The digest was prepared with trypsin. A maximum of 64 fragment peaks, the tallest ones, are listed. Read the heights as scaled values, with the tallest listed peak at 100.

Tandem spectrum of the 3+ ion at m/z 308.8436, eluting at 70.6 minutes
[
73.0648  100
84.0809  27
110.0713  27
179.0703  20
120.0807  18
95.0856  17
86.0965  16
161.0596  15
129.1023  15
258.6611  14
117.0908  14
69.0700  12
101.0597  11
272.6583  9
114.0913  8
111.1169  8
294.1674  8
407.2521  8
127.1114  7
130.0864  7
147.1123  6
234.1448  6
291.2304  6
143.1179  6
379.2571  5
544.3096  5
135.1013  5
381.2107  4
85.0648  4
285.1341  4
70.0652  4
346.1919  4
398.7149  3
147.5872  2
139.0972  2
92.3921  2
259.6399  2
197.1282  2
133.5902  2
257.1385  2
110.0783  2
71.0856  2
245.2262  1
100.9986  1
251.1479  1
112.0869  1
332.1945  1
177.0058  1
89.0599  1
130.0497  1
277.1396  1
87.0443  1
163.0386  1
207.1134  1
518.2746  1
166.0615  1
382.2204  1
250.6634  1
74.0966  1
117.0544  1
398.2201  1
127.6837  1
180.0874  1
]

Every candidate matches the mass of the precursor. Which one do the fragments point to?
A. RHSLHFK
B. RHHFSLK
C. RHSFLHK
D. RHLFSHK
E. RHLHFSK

Choice E, RHLHFSK. Series b and y, matched ions: 3 for A, 3 for B, 3 for C, 6 for D and 11 for E.

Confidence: 95%
Ion assignments: 84.0809 -> immonium K-NH3; 86.0965 -> immonium L/I; 110.0713 -> immonium H; 112.0869 -> immonium R-NH3; 120.0807 -> immonium F; 129.1023 -> y1-H2O; 130.0864 -> y1-NH3; 147.1123 -> y1; 147.5872 -> b2^2; 234.1448 -> y2; 259.6399 -> y4^2; 272.6583 -> b4^2; 277.1396 -> b2-NH3; 294.1674 -> b2; 346.1919 -> b5^2; 379.2571 -> a3; 381.2107 -> y3; 398.2201 -> internal LHF; 407.2521 -> b3; 518.2746 -> y4; 544.3096 -> b4